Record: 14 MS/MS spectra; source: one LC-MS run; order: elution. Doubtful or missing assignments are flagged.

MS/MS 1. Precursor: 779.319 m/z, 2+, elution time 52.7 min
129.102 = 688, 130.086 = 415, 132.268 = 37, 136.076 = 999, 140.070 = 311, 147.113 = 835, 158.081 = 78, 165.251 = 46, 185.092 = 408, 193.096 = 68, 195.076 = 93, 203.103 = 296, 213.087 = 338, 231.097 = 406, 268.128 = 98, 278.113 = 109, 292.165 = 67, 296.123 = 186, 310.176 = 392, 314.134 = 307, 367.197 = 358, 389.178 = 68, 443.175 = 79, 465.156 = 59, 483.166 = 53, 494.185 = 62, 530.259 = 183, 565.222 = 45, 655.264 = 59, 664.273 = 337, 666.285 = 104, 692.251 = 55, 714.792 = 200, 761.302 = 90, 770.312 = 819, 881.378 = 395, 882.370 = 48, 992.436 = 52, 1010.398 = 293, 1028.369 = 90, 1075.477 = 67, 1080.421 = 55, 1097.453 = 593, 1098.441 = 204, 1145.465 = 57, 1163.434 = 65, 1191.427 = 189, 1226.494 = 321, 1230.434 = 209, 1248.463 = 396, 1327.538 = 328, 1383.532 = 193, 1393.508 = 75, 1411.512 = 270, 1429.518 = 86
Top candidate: ETTESESQNYGYK, carrying a sodium ion in place of a proton (+21.982 Da) at an undetermined site - probable, 90%
Marked peaks: y1-H2O at 129.10 | y1-NH3 at 130.09 | immonium Y at 136.08 | y1 at 147.11 | a2 at 203.10 | b2-H2O at 213.09 | b2 at 231.10 | internal NY at 278.11 | y2-H2O at 292.17 | y2 at 310.18 | b3-H2O at 314.13 | y3 at 367.20 | b4-H2O at 465.16 | b4 at 483.17 | y4 at 530.26 | y11-H2O²⁺ at 655.26 | y11²⁺ at 664.27 | y12²⁺ at 714.79 | prec-H2O²⁺ at 770.31 | b9 at 1028.37 | y9 at 1075.48 | b10 at 1191.43 | y10 at 1226.49 | b11-H2O at 1230.43 | b11 at 1248.46 | y11 at 1327.54 | a12 at 1383.53 | b12-H2O at 1393.51 | b12 at 1411.51

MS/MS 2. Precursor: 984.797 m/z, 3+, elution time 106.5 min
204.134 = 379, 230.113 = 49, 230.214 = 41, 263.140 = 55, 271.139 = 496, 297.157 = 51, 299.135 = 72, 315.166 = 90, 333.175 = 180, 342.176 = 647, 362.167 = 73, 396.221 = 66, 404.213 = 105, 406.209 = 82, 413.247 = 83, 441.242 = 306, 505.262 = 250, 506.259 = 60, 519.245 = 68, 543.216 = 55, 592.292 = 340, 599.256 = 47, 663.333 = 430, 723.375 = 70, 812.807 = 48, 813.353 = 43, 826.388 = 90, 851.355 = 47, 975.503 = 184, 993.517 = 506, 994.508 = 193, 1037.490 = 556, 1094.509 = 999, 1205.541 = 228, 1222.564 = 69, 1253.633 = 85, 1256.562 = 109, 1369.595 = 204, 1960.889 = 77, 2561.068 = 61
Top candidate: AAQAVYNKFPYTTQM(ox)QGPNYASTAEGK - confident, 99%
Formula: C130H194N34O43S
Share of listed intensity explained: 88%
Marked peaks: y2 at 204.13 | internal TQ at 230.11 | internal VY at 263.14 | b3 at 271.14 | y3-H2O at 315.17 | y3 at 333.18 | b4 at 342.18 | internal PYT at 362.17 | y4 at 404.21 | internal YNK at 406.21 | a5 at 413.25 | b5 at 441.24 | y5 at 505.26 | y10²⁺ at 519.25 | y6 at 592.29 | y7 at 663.33 | y8 at 826.39 | b9-H2O at 975.50 | b9 at 993.52 | y10 at 1037.49 | y11 at 1094.51 | y12-NH3 at 1205.54 | y12 at 1222.56 | b11 at 1253.63 | y22²⁺ at 1256.56 | y13 at 1369.60

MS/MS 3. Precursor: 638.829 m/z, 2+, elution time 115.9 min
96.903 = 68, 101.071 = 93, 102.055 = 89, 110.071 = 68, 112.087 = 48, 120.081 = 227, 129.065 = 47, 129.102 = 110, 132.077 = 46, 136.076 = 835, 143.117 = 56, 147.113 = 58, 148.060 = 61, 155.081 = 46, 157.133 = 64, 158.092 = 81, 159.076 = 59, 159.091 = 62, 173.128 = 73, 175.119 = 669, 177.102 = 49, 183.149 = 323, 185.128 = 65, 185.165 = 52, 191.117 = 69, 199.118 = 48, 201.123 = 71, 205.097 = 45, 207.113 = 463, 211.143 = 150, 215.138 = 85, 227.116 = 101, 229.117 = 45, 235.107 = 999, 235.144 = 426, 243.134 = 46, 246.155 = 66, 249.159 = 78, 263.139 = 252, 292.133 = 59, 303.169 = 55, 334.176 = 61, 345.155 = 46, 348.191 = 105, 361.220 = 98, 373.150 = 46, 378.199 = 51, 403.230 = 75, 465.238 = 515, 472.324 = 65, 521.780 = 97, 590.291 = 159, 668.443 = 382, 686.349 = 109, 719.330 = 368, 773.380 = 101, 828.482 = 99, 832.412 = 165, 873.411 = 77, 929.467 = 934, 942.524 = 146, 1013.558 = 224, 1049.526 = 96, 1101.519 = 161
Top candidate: YALPIDNESVR - confident, 99%
Formula: C56H89N15O19
Share of listed intensity explained: 58%
Marked peaks: immonium E at 102.06 | immonium R-NH3 at 112.09 | immonium Y at 136.08 | internal AL-CO at 157.13 | y1-NH3 at 158.09 | y1 at 175.12 | internal LP-CO at 183.15 | internal AL at 185.13 | internal ID-CO at 201.12 | a2 at 207.11 | internal LP at 211.14 | internal ID at 229.12 | b2 at 235.11 | b3 at 348.19 | y3 at 361.22 | y8²⁺ at 465.24 | y9²⁺ at 521.78 | y6 at 719.33 | y7 at 832.41 | y8 at 929.47

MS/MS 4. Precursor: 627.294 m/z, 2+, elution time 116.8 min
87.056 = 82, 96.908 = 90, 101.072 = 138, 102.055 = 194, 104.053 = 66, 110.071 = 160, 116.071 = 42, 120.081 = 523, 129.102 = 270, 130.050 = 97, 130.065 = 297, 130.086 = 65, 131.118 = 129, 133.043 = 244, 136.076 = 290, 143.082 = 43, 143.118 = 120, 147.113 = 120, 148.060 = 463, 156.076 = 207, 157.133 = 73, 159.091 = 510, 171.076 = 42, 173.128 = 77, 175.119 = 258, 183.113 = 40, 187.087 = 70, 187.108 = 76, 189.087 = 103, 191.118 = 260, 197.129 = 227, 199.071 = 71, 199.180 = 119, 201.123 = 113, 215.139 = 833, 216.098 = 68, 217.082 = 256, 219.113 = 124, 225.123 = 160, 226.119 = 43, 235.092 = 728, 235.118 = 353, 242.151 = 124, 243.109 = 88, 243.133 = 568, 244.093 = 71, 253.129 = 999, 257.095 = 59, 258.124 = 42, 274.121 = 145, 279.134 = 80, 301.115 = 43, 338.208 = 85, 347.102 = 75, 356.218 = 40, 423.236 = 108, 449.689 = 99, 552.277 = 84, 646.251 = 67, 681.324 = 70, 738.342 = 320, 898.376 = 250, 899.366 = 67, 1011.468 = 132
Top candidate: ELLC(cam)GEEGLPH - confident, 99%
Formula: C53H84N14O19S
Share of listed intensity explained: 42%
Marked peaks: a1 at 102.06 | immonium H at 110.07 | immonium C(cam) at 133.04 | y1 at 156.08 | a2 at 215.14 | b2-H2O at 225.12 | y2-H2O at 235.12 | b2 at 243.13 | y2 at 253.13 | b3-H2O at 338.21 | internal C(cam)GE at 347.10 | b3 at 356.22 | y4 at 423.24 | y8²⁺ at 449.69 | y5 at 552.28 | y6 at 681.32 | y7 at 738.34 | y8 at 898.38 | y9 at 1011.47

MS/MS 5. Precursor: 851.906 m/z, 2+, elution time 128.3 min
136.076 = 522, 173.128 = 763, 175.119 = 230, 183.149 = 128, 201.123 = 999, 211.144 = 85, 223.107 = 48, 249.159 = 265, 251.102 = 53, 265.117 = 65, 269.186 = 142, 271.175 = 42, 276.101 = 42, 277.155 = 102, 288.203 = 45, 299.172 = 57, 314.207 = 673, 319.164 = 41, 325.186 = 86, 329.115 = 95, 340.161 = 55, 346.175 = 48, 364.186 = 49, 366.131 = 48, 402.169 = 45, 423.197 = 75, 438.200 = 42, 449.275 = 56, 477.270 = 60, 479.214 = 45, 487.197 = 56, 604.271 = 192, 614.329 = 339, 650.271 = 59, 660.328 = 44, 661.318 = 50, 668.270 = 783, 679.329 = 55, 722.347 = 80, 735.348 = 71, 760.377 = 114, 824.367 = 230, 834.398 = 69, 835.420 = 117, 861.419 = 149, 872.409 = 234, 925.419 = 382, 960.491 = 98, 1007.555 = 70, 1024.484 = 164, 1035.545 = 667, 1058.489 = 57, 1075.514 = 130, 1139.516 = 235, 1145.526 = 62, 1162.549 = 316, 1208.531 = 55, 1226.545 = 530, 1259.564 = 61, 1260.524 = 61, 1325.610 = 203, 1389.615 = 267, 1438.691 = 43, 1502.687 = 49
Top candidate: SLLYSDITRPGGNM(ox)Y - likely, 80%
Marked peaks: immonium Y at 136.08 | a2 at 173.13 | b2 at 201.12 | internal YS-CO at 223.11 | internal LY-CO at 249.16 | internal YS at 251.10 | y2-CH4SO at 265.12 | internal LY at 277.16 | b3 at 314.21 | y2 at 329.12 | internal LYS-H2O at 346.18 | internal LYS at 364.19 | internal YSD at 366.13 | a4 at 449.28 | b4 at 477.27 | internal LYSD at 479.21 | b6-H2O at 661.32 | b6 at 679.33 | y9-CH4SO at 960.49 | y9 at 1024.48 | y10-CH4SO at 1075.51 | y10 at 1139.52 | y11-CH4SO at 1162.55 | y11-H2O at 1208.53 | y11 at 1226.55 | y12-CH4SO at 1325.61 | y12 at 1389.62 | y13-CH4SO at 1438.69 | y13 at 1502.69

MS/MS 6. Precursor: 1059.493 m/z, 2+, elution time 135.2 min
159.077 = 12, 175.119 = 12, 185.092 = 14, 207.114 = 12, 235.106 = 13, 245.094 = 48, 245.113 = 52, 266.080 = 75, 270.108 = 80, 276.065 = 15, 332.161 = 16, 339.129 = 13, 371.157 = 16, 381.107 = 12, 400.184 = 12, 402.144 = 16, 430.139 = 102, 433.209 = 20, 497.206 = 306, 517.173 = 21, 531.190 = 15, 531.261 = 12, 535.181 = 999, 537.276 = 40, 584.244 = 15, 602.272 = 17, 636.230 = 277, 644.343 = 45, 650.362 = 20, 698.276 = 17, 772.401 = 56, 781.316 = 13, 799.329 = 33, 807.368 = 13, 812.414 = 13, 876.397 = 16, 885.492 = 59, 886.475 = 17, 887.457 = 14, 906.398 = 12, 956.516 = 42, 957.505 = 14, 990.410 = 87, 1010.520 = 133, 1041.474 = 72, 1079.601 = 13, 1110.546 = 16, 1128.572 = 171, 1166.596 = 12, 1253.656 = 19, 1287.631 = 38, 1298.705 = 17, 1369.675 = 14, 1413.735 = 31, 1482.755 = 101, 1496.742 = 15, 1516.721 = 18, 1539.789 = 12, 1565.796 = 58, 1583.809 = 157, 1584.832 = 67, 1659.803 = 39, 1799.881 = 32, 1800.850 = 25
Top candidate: MKEAALQIAGDPSGITPGDC(cam)S - confident, 99%
Formula: C87H144N24O33S2
Share of listed intensity explained: 64%
Marked peaks: internal PS at 185.09 | y2 at 266.08 | internal GDP at 270.11 | internal DC(cam) at 276.07 | internal TPGD at 371.16 | y3 at 381.11 | internal PGDC(cam) at 430.14 | y5-H2O at 517.17 | b5 at 531.26 | y5 at 535.18 | y6 at 636.23 | b6 at 644.34 | b7 at 772.40 | b8 at 885.49 | b9 at 956.52 | y10 at 990.41 | b11 at 1128.57 | b14 at 1369.68 | b15 at 1482.76 | b16-H2O at 1565.80 | b16 at 1583.81

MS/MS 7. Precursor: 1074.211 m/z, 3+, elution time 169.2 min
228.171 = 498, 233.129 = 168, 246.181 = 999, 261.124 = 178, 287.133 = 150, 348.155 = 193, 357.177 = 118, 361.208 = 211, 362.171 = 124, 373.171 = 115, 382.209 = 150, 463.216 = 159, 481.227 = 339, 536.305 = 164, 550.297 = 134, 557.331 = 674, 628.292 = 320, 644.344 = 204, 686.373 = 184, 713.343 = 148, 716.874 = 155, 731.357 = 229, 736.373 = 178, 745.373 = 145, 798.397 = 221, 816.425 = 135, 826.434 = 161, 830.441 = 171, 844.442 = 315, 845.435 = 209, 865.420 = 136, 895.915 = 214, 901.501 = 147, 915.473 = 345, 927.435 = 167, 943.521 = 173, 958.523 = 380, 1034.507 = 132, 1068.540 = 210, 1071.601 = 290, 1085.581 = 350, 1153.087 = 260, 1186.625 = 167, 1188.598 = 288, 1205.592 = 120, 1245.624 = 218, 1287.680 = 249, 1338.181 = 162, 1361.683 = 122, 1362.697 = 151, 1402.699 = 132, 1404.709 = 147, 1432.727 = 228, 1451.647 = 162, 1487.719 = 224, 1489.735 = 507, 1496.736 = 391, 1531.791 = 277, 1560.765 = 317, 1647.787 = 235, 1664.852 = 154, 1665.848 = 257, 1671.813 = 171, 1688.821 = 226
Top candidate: DIVEEVLDVEFILGDTCDRPLLDDLFAR - possible, 55%; else MSSLMASVILSQNGIEPIC(cam)QIAC(cam)RDRNR at M+1 - unlikely, 5%
Marked peaks, taking the likeliest candidate: y6 at 736.37 | prec-NH3³⁺ at 1068.54 | y26-H2O²⁺ at 1487.72 | y26²⁺ at 1496.74 | y15-H2O at 1688.82

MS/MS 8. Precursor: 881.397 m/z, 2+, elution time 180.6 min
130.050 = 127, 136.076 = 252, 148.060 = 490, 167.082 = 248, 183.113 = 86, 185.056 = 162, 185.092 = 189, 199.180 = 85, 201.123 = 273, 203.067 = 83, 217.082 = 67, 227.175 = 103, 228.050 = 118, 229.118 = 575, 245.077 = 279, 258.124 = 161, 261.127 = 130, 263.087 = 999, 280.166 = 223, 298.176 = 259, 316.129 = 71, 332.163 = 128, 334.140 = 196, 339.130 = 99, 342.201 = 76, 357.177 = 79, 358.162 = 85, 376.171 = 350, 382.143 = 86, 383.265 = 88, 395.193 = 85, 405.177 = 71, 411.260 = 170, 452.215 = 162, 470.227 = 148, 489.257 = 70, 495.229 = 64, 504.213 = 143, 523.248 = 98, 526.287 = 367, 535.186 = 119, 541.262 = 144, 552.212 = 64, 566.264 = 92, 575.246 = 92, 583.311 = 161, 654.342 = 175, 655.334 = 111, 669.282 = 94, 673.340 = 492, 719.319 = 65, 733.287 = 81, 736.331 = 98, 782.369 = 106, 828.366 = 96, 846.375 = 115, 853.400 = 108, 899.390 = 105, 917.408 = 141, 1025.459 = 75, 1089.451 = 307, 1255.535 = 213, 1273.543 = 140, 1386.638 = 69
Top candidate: YSTYAM(ox)LAGDPSILDE - confident, 99%
Formula: C77H116N16O29S
Share of listed intensity explained: 74%
Marked peaks: y1-H2O at 130.05 | immonium Y at 136.08 | y1 at 148.06 | internal PS-H2O at 167.08 | internal SI-H2O at 183.11 | internal PS at 185.09 | internal IL-CO at 199.18 | internal SI at 201.12 | internal IL at 227.18 | internal LD at 229.12 | y2-H2O at 245.08 | internal M(ox)L at 261.13 | y2 at 263.09 | internal PSI-H2O at 280.17 | internal PSI at 298.18 | internal AM(ox)L at 332.16 | b3-H2O at 334.14 | internal ILD at 342.20 | internal LAGD at 357.18 | y3-H2O at 358.16 | y3 at 376.17 | internal YAM(ox) at 382.14 | internal PSIL at 411.26 | y4 at 489.26 | internal YAM(ox)L at 495.23 | internal PSILD at 526.29 | y6-H2O at 655.33 | y6 at 673.34 | b6 at 733.29 | b7-CH4SO at 782.37 | b7-H2O at 828.37 | b7 at 846.38 | b8-H2O at 899.39 | b8 at 917.41 | b10-CH4SO at 1025.46 | b10 at 1089.45 | b12-H2O at 1255.54 | b12 at 1273.54

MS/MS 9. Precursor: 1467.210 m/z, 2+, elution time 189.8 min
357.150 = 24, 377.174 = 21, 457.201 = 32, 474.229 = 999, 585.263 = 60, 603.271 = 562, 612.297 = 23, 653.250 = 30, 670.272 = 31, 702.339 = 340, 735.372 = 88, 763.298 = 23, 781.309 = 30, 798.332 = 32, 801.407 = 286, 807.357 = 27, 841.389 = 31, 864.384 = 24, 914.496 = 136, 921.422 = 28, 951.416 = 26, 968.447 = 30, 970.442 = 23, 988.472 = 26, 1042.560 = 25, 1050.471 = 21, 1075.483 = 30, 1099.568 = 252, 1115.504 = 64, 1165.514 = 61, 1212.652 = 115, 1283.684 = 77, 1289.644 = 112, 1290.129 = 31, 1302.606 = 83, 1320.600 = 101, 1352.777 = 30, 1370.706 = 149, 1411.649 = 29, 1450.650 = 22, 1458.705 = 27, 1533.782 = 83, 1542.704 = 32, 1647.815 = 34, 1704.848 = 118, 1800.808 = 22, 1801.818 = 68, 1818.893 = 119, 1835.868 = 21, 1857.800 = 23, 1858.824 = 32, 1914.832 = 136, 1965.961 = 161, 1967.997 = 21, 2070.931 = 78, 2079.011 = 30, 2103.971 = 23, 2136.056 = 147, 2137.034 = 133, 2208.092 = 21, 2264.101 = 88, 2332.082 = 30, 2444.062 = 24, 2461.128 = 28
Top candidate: GGNNPSE(me)GAGLFNGNYSALGQLVVEPSDR - unlikely, 25%
Marked peaks: y3 at 377.17 | y4-NH3 at 457.20 | y4 at 474.23 | y5-H2O at 585.26 | y5 at 603.27 | b7-NH3 at 653.25 | b7 at 670.27 | y6 at 702.34 | b9-NH3 at 781.31 | b9 at 798.33 | y7 at 801.41 | y8 at 914.50 | b11-NH3 at 951.42 | b11 at 968.45 | y9 at 1042.56 | y10 at 1099.57 | b12 at 1115.50 | y11 at 1212.65 | y12 at 1283.68 | y13 at 1370.71 | prec-NH3²⁺ at 1458.71 | y14 at 1533.78 | y15 at 1647.82 | y16 at 1704.85 | y17 at 1818.89 | y18 at 1965.96 | y19 at 2079.01 | y20 at 2136.06 | y22 at 2264.10

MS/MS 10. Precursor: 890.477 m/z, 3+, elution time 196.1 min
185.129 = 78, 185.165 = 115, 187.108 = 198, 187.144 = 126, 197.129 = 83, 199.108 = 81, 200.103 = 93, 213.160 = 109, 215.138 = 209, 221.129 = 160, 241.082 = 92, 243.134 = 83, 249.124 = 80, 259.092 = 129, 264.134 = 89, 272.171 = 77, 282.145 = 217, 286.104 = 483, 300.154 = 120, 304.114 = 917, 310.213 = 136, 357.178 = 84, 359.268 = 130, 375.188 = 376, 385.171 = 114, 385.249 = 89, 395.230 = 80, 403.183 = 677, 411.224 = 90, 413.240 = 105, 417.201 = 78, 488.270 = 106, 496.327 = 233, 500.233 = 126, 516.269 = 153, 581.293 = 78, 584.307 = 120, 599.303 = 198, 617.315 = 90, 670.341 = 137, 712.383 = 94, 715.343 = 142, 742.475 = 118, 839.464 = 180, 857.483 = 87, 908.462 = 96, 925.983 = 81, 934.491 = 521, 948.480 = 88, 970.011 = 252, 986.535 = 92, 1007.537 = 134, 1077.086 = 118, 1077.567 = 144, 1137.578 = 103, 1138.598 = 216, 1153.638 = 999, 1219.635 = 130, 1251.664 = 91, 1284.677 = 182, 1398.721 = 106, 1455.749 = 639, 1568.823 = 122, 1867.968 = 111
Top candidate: STDVITLAPTTIGNMPAQDFVHLVK at M+1 - confident, 99%
Formula: C119H194N30O37S
Share of listed intensity explained: 72%
Marked peaks: internal LA at 185.13 | internal VI-CO at 185.17 | internal IT-CO at 187.14 | internal IT-H2O at 197.13 | internal PT at 199.11 | internal AQ at 200.10 | internal VI at 213.16 | internal IT at 215.14 | internal PTT-H2O at 282.15 | b3-H2O at 286.10 | internal PTT at 300.15 | b3 at 304.11 | y3 at 359.27 | a4 at 375.19 | b4-H2O at 385.17 | b4 at 403.18 | internal PTTI at 413.24 | a5 at 488.27 | y4 at 496.33 | b5 at 516.27 | internal PTTIGN at 584.31 | b6-H2O at 599.30 | b6 at 617.32 | b7-H2O at 712.38 | y6 at 742.48 | y7 at 857.48 | y17-NH3²⁺ at 925.98 | y17²⁺ at 934.49 | y18²⁺ at 970.01 | y20²⁺ at 1077.09 | y10 at 1153.64 | y11 at 1284.68 | y12 at 1398.72 | y13 at 1455.75 | y14 at 1568.82 | y17 at 1867.97

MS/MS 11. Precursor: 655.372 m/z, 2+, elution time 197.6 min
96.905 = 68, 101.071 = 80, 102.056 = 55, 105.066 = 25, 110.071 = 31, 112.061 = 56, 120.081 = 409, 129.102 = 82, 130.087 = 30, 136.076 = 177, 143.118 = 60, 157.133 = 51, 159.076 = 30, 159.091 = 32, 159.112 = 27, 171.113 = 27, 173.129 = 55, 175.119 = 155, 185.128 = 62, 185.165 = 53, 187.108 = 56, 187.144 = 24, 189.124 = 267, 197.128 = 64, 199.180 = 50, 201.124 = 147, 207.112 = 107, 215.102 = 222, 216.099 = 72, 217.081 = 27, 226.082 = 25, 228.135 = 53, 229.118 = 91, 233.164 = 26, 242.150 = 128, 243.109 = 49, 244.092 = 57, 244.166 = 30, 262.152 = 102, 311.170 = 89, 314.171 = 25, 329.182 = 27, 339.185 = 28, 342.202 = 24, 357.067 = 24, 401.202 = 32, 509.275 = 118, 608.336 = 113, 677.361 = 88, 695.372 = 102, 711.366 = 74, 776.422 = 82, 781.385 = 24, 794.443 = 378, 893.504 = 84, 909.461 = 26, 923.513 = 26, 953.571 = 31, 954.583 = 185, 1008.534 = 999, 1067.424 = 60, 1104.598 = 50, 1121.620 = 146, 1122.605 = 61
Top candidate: VPTPNVSVVDLVA - confident, 99%
Formula: C59H100N14O19
Share of listed intensity explained: 53%
Marked peaks: internal VS-CO at 159.11 | y2-H2O at 171.11 | internal VS at 187.11 | y2 at 189.12 | b2 at 197.13 | internal DL-CO at 201.12 | internal VD at 215.10 | internal DL at 229.12 | internal PNV at 311.17 | internal VVD at 314.17 | internal SVVD at 401.20 | b5 at 509.28 | b6 at 608.34 | b7-H2O at 677.36 | b7 at 695.37 | b8-H2O at 776.42 | b8 at 794.44 | b9 at 893.50 | b10 at 1008.53 | b11-NH3 at 1104.60 | b11 at 1121.62

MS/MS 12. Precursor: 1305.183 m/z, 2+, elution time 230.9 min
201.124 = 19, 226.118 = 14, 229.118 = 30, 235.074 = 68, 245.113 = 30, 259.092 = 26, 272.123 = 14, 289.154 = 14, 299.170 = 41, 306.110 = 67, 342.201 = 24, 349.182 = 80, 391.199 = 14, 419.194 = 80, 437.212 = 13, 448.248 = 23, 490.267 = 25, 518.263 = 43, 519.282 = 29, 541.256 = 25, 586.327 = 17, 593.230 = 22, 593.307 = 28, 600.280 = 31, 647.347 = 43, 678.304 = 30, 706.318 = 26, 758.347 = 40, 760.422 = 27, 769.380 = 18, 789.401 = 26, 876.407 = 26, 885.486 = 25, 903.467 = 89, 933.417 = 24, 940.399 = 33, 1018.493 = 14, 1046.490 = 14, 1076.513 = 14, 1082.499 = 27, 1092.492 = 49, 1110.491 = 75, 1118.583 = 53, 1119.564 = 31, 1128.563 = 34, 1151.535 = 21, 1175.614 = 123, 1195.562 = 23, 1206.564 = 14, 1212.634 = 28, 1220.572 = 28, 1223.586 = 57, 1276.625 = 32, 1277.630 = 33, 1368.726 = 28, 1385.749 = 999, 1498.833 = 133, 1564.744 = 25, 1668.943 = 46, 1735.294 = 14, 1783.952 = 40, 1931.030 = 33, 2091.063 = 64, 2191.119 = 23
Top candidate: M(ox)SALVC(cam)FDGLIPLGPNFIQAVSSR at M+1 - probable, 90%
Formula: C116H186N30O34S2
Share of listed intensity explained: 70%
Marked peaks: b2 at 235.07 | internal QAV at 299.17 | b3 at 306.11 | y3 at 349.18 | a4 at 391.20 | b4 at 419.19 | y4 at 448.25 | a5 at 490.27 | b5 at 518.26 | y5 at 519.28 | y6 at 647.35 | y7 at 760.42 | b10-CH4SO at 1046.49 | a10 at 1082.50 | b10-H2O at 1092.49 | b10 at 1110.49 | y10 at 1118.58 | y11 at 1175.61 | b11 at 1223.59 | y13-NH3 at 1368.73 | y13 at 1385.75 | y14 at 1498.83 | y16 at 1668.94 | y17 at 1783.95 | y18 at 1931.03 | y19 at 2091.06

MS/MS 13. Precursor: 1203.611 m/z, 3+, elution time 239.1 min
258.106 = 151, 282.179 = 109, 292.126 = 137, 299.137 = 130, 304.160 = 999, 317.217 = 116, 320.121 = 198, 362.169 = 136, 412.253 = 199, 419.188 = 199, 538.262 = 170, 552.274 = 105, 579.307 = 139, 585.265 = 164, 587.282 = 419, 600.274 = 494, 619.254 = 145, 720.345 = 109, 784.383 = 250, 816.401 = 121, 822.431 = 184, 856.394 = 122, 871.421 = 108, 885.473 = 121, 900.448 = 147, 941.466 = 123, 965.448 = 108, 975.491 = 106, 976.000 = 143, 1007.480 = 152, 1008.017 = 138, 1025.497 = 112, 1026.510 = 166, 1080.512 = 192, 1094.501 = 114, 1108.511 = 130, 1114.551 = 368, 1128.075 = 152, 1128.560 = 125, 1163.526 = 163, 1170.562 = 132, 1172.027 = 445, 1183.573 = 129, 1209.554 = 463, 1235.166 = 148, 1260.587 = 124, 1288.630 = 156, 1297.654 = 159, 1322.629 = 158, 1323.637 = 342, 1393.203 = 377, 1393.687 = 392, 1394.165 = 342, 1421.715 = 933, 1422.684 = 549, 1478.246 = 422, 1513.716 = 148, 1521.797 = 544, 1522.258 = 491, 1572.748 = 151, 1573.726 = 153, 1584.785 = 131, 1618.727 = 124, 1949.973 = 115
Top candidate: VFDGFSIGSNDLTQLTLGLDRDSGLVAHIFDER at M+1 - probable, 90%
Formula: C159H247N43O53
Share of listed intensity explained: 31%
Marked peaks: internal GFS at 292.13 | y2 at 304.16 | internal FDG at 320.12 | b3 at 362.17 | b4 at 419.19 | y6 at 816.40 | y16²⁺ at 900.45 | y20²⁺ at 1128.08 | y22²⁺ at 1235.17 | y25²⁺ at 1393.20 | y26²⁺ at 1421.72 | y27²⁺ at 1478.25 | b29²⁺ at 1521.80

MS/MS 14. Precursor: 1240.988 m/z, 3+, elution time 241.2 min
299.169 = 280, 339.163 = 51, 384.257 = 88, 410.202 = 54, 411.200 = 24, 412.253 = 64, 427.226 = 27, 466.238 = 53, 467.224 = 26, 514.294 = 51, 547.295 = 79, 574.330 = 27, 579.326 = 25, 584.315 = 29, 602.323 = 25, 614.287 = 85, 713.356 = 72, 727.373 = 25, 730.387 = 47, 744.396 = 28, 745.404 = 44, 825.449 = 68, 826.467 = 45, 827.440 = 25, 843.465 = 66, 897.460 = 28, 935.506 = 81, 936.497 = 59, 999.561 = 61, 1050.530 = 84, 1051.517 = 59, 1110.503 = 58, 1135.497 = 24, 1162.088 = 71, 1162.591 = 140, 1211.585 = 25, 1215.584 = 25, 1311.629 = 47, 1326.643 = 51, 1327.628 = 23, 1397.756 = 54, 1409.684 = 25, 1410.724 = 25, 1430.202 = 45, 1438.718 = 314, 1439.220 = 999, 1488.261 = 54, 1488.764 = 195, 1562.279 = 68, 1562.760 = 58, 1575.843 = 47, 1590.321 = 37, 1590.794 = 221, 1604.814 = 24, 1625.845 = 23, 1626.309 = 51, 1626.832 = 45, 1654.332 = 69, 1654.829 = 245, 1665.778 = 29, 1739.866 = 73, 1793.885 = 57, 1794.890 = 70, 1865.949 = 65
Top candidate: IQGIGAGFVPEVLDTSLIDEVVTVTDDEAIAYGRR at M+2 - probable, 90%
Formula: C164H264N42O56
Share of listed intensity explained: 62%
Marked peaks: b3 at 299.17 | a4 at 384.26 | b4 at 412.25 | b7-H2O at 579.33 | b8-NH3 at 727.37 | b8 at 744.40 | b8 iso1 at 745.40 | b9-H2O at 825.45 | b9 at 843.47 | y16²⁺ at 897.46 | y8 at 935.51 | y9 at 1050.53 | y21²⁺ at 1162.09 | y21²⁺ iso1 at 1162.59 | y26-NH3²⁺ at 1430.20 | y26²⁺ at 1438.72 | y26²⁺ iso1 at 1439.22 | y27²⁺ at 1488.26 | y27²⁺ iso1 at 1488.76 | y29²⁺ at 1590.32 | y30²⁺ at 1625.85 | y31²⁺ at 1654.33 | y31²⁺ iso1 at 1654.83 | y16 at 1793.89 | y34-NH3²⁺ at 1794.89

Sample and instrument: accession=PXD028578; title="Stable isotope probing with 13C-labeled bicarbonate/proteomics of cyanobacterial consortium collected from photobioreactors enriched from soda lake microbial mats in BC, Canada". Sample species: Phormidium sp. OSCR. Recorded for this sample: material: cell pellet; treatment: 13C-bicarbonate (2% 13C); setting: stirred photobioreactor, 16:8 h light:dark. Enzyme used for proteolysis: trypsin. Tandem mass spectra were obtained on Q Exactive by means of HCD fragmentation.